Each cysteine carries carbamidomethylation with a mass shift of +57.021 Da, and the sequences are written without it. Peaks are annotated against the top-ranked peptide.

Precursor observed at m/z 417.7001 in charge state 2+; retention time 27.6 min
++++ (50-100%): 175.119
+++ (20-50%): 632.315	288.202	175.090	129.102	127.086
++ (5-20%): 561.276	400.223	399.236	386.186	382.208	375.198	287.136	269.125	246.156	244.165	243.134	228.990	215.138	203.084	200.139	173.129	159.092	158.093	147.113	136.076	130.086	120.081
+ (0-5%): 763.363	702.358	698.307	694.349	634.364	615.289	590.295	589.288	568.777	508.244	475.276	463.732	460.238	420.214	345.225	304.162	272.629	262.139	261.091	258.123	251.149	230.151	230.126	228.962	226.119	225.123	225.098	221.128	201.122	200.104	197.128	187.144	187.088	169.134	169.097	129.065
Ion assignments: y1 (175.12), y2 (246.16), y3 (375.20), y4 (561.28), y5 (632.32), y6 (763.36), b2 (203.08), y1-NH3 (158.09), y4-NH3++ (272.63), y5-NH3 (615.29), a2 (175.09), AW internal (258.12), imm(W) (159.09)
Best hit: AMAWEAR [secure, 99%]
Chemical formula: C36H55N11O10S; Calculated mass: 833.3854 Da; Intensity explained: 46%; Bonds covered: 6 of 6; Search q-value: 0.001; Measured neutral mass: 833.386 Da; Residues whose order the peaks leave open: none

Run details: Conditions of this sample: organism: Metallosphaera javensis; material: whole cells; treatment: none (host monoculture). The protein sample was treated with trypsin for digestion. How were the spectra acquired? On Orbitrap Exploris 480, using HCD.